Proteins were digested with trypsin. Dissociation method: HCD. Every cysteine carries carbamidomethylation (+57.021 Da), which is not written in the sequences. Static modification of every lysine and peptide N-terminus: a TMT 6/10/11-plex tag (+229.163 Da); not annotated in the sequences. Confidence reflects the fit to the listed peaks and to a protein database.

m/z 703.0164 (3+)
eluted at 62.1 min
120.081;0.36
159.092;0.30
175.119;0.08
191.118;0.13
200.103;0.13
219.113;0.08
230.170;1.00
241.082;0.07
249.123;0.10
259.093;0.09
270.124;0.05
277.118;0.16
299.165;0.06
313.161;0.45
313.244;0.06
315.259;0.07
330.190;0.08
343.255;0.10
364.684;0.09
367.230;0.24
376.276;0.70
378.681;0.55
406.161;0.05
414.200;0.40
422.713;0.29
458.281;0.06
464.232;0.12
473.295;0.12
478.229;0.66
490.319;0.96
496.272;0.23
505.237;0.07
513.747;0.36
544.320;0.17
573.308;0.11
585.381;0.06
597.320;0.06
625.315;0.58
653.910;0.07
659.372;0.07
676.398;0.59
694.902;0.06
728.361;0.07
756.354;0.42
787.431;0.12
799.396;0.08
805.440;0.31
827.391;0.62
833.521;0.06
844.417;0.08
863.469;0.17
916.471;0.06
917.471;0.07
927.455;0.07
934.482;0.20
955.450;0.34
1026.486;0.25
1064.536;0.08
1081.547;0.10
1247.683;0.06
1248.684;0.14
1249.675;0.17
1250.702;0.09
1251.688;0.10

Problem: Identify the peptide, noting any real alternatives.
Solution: HEEMAQAFEEWNK
Estimated confidence: confident

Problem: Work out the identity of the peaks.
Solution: 376.276 -> y1, 490.319 -> y2, 676.398 -> y3, 805.440 -> y4, 934.482 -> y5, 1081.547 -> y6, 367.230 -> b1, 496.272 -> b2, 625.315 -> b3, 313.161 -> b3^2, 756.354 -> b4, 378.681 -> b4^2, 827.391 -> b5, 414.200 -> b5^2, 955.450 -> b6, 478.229 -> b6^2, 1026.486 -> b7, 513.747 -> b7^2, 473.295 -> y2-NH3, 659.372 -> y3-NH3, 330.190 -> y3-NH3^2, 787.431 -> y4-H2O, 916.471 -> y5-H2O, 505.237 -> b7-NH3^2, 597.320 -> a3, 728.361 -> a4, 799.396 -> a5, 927.455 -> a6, 191.118 -> int. AF-CO, 200.103 -> int. AQ, 219.113 -> int. AF, 241.082 -> int. EE-H2O, 249.123 -> int. FE-CO, 259.093 -> int. EE, 277.118 -> int. FE, 406.161 -> int. FEE, 120.081 -> Imm-F, 159.092 -> Imm-W, 230.170 -> intact tag, 917.471 -> y5-H2O isotope

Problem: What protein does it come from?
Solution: 6-phosphogluconate dehydrogenase, decarboxylating (Pgd, Q9DCD0, Mus musculus), residues 213 to 225.